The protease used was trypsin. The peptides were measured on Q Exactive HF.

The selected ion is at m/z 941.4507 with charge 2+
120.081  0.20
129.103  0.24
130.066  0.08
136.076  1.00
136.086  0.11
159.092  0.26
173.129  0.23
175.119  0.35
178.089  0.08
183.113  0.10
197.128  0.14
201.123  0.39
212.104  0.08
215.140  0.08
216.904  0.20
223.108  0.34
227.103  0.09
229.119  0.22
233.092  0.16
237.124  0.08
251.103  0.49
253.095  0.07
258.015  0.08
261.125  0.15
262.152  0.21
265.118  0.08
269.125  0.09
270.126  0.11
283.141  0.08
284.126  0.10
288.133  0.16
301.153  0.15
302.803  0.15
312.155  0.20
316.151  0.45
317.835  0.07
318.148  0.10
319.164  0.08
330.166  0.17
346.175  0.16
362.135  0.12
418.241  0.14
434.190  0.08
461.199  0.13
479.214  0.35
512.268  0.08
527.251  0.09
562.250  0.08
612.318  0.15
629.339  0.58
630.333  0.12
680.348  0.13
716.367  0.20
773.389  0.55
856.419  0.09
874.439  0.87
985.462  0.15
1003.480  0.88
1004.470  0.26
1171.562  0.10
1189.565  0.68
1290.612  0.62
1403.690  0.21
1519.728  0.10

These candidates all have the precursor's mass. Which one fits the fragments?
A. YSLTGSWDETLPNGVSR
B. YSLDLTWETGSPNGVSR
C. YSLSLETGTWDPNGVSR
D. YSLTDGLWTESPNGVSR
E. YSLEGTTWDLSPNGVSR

YSLDLTWETGSPNGVSR (B).

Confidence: secure, 99%
Annotation:
ion	m/z
immonium Y	136.076
immonium W	159.092
SL-CO internal	173.129
y1	175.119
SL-H2O internal	183.113
LT-H2O internal	197.128
SL internal	201.123
PN internal	212.104
LT internal	215.140
a2	223.108
LD internal	229.119
b2-H2O	233.092
b2	251.103
y2	262.152
PNG internal	269.125
TW-H2O internal	270.126
TW internal	288.133
DLT-H2O internal	312.155
SLD internal	316.151
DLT internal	330.166
b3-H2O	346.175
y4	418.241
b4-H2O	461.199
b4	479.214
y6	629.339
y7	716.367
y8	773.389
y9-H2O	856.419
y9	874.439
y10-H2O	985.462
y10	1003.480
y11	1189.565
y12	1290.612
y13	1403.690